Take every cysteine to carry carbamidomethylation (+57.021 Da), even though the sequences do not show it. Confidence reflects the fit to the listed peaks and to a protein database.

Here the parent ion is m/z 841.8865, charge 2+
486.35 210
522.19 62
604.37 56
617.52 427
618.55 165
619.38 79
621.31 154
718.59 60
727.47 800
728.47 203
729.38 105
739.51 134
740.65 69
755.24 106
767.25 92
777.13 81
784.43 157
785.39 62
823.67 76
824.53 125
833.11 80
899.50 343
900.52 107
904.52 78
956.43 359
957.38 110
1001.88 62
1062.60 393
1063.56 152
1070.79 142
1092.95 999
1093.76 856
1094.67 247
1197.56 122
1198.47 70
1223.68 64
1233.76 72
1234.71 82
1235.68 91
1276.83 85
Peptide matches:
  NYEDVYGDPGSPLTR - 0.90
Mods: none
Chemical formula: C73H107N19O27
Cleavages seen: 6 of 14
Protein's organism: Chlamydomonas reinhardtii
Marked peaks:
486.35 210 y4
522.19 62 b4
604.37 56 b5-17
617.52 427 unknown
618.55 165 unknown
619.38 79 unknown
621.31 154 b5
718.59 60 unknown
727.47 800 y7
728.47 203 y7 isotope
729.38 105 unknown
739.51 134 unknown
740.65 69 unknown
755.24 106 unknown
767.25 92 b6-17
777.13 81 unknown
784.43 157 b6
785.39 62 b6 isotope
823.67 76 unknown
824.53 125 y8-18
833.11 80 precursor-18^2+
899.50 343 y9
900.52 107 y9 isotope
904.52 78 unknown
956.43 359 b8
957.38 110 b8 isotope
1001.88 62 unknown
1062.60 393 y10
1063.56 152 y10 isotope
1070.79 142 unknown
1092.95 999 unknown
1093.76 856 unknown
1094.67 247 unknown
1197.56 122 b11
1198.47 70 b11 isotope
1223.68 64 unknown
1233.76 72 unknown
1234.71 82 unknown
1235.68 91 unknown
1276.83 85 y12

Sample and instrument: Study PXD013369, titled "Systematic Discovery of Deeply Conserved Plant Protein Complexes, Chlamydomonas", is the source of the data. Sample source (organism): Chlamydomonas reinhardtii. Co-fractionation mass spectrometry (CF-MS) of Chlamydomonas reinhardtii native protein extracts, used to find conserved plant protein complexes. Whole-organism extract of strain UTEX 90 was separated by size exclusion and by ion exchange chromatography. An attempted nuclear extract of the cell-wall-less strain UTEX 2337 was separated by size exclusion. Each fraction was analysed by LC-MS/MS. Conditions of this sample: run type: fraction series; strain: UTEX 2337 (cell wall-less); material: whole cells; extract: nuclear extract (CelLytic PN kit); method: size exclusion fractionation (BioSep-SEC-s4000), Orbitrap Fusion; fraction: 27. Protease used: trypsin. The fragment scans are low resolution (about ±0.5 m/z).